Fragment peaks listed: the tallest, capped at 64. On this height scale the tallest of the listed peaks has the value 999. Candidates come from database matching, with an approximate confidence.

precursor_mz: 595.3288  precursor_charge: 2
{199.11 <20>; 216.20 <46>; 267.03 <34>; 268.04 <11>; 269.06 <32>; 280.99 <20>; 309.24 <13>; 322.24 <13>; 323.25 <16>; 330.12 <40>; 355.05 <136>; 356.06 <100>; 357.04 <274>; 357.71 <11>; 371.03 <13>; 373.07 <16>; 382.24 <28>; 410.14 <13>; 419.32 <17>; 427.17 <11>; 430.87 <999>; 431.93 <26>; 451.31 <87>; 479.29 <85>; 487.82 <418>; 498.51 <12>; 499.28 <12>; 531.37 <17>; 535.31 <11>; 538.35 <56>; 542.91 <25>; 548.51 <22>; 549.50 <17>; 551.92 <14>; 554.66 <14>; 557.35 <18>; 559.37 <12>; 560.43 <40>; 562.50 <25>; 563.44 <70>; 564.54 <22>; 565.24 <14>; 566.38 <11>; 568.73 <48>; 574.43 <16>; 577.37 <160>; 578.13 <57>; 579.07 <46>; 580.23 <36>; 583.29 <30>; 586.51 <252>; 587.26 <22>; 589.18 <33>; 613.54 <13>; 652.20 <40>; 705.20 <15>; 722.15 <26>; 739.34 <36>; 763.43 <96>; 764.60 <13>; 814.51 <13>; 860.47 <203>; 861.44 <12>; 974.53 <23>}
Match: SQNPPQSK[+304.2071] - 0.99
Mods: a TMTpro tag on K8 | Theoretical neutral mass: 1188.6423 Da | Precursor error: +0.6 ppm | Matched intensity: 58% | Bonds covered: 5 of 7 | Precursor neutral mass: 1188.643 Da | Order taken from the database: S1-Q2, P5-Q6
Assignments: 451.31 -> y1; 538.35 -> y2; 763.43 -> y4; 382.24 -> y4++; 860.47 -> y5; 430.87 -> y5++; 974.53 -> y6; 487.82 -> y6++; 216.20 -> b2; 330.12 -> b3; 652.20 -> b6; 739.34 -> b7; 199.11 -> b2-NH3; 586.51 -> precursor-H2O++; 764.60 -> y4 isotope; 861.44 -> y5 isotope

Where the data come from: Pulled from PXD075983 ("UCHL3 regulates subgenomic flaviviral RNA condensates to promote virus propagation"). The sample originates from Homo sapiens. Sample details: strain: HEK293; material: streptavidin pulldown of cell lysate; extract: biotinylated proteins (BASU proximity labelling, streptavidin enrichment); mixed conditions: ZIKV sfRNA-BoxB or control RNA motif, Zika virus or mock infection. Protease: trypsin. Instrument: Q Exactive HF; fragmentation: CID. Fragment m/z values are accurate only to about 0.5.